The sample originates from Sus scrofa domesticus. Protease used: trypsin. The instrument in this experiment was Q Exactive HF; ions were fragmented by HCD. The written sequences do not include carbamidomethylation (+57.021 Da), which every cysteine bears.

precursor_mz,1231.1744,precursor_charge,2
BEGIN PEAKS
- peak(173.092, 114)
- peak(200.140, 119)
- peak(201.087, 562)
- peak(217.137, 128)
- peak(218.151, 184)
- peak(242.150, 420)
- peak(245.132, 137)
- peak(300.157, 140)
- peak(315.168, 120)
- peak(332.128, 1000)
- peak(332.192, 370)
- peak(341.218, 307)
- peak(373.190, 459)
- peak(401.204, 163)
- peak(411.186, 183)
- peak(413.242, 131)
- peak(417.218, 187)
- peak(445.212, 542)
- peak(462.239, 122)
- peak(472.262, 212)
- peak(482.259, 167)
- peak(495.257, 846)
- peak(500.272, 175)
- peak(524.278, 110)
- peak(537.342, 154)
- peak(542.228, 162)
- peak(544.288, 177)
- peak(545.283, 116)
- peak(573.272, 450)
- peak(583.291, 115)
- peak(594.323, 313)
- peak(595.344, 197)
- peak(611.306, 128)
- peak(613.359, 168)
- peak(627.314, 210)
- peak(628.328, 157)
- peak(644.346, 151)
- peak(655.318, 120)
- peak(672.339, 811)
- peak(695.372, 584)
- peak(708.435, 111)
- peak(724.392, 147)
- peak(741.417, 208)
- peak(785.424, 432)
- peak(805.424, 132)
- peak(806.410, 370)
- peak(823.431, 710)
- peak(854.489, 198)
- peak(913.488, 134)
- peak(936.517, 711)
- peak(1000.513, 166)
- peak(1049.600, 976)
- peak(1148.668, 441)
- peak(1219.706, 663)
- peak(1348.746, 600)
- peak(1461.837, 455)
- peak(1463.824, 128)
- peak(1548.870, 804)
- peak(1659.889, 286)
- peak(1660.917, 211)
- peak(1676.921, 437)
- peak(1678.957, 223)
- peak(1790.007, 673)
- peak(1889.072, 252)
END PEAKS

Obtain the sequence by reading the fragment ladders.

The precursor sits at m/z 1231.1744 with charge 2+, so the neutral mass is 2460.334 Da.

Starting from water plus a proton (19.018), the y series reads from the C-terminus:
y2 218.151: +199.133 = a gap, perhaps A + K
y3 332.192: +114.041 = N
y4 495.257: +163.065 = Y
y5 594.323: +99.066 = V
y6 695.372: +101.049 = T
y7 823.431: +128.059 = Q
y8 936.517: +113.086 = L/I
y9 1049.600: +113.083 = L/I
y10 1148.668: +99.068 = V
y11 1219.706: +71.038 = A
y12 1348.746: +129.040 = E
y13 1461.837: +113.091 = L/I
y14 1548.870: +87.033 = S
y15 1676.921: +128.051 = Q
y16 1790.007: +113.086 = L/I
y17 1889.072: +99.065 = V
Remaining mass between the last y ion and MH+: 572.27 = residues left unassigned

b series read N-terminus first; origin at a proton (1.007):
b2 201.087: +200.080 = a gap, perhaps A + E
b3 332.128: +131.041 = M
b4 445.212: +113.084 = L/I
b5 573.272: +128.060 = Q
b6 672.339: +99.067 = V
b7 785.424: +113.085 = L/I
b8 913.488: +128.064 = Q
b9 1000.513: +87.025 = S

From these steps alone: (200.080 Da)MLQVLQSLEAVLLQTVYN(199.133 Da). Each L may be isoleucine.

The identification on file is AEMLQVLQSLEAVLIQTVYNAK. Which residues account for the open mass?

200.080: AE, 200.080 by calculation
199.133: AK, 199.132 by calculation
Total: 2460.330 Da calculated, 2460.334 Da from the precursor.

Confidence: 99%
Interpreted peaks:
a2	173.09
y2-H2O	200.14
b2	201.09
internal ML-CO	217.14
y2	218.15
internal LQ	242.15
internal ML	245.13
internal EAV	300.16
y3-NH3	315.17
b3	332.13
y3	332.19
internal LQV	341.22
internal MLQ	373.19
internal SLEA	401.20
internal LEAV	413.24
a4	417.22
b4	445.21
internal MLQV	472.26
y4	495.26
b5	573.27
y5	594.32
a6	644.35
b6-NH3	655.32
b6	672.34
y6	695.37
b7	785.42
y7-H2O	805.42
y7-NH3	806.41
y7	823.43
b8	913.49
y8	936.52
b9	1000.51
y9	1049.60
y10	1148.67
y11	1219.71
y12	1348.75
y13	1461.84
y14	1548.87
y15-NH3	1659.89
y15	1676.92
y16	1790.01
y17	1889.07